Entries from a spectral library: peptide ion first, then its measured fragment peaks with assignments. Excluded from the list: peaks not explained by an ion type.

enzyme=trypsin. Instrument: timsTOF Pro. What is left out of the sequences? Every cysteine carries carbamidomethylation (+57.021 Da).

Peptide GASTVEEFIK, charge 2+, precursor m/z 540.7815
764.407;100 = y_6
665.340;83 = y_5
952.489;83 = y_8
865.462;74 = y_7
647.338;57 = y_5-18
358.158;20 = internal VEE
406.157;19 = internal EEF
536.306;17 = y_4
803.340;16 = b_8-18
934.491;16 = y_8-18
467.743;14 = y_8-18^2
198.089;10 = b_3-18
407.264;10 = y_3
531.774;9 = precursor-18^2
674.288;7 = b_7
ID confidence: 99%

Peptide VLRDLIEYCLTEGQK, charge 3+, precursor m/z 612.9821
839.496;100 = b_7
710.455;93 = b_6
597.365;80 = b_5
835.395;73 = y_7
675.363;69 = y_6
998.456;65 = y_8
562.279;53 = y_5
1109.479;32 = y_9-18
420.256;26 = b_7^2
1127.502;26 = y_9
1002.552;25 = b_8
1162.582;24 = b_9
461.242;17 = y_4
569.374;15 = a_5
544.275;15 = y_5-18
657.359;14 = y_6-18
620.795;13 = y_10^2
821.476;9 = b_7-18
688.865;8 = b_11^2
869.432;8 = y_14^2
332.194;7 = y_3
682.459;7 = a_6
ID confidence: 99%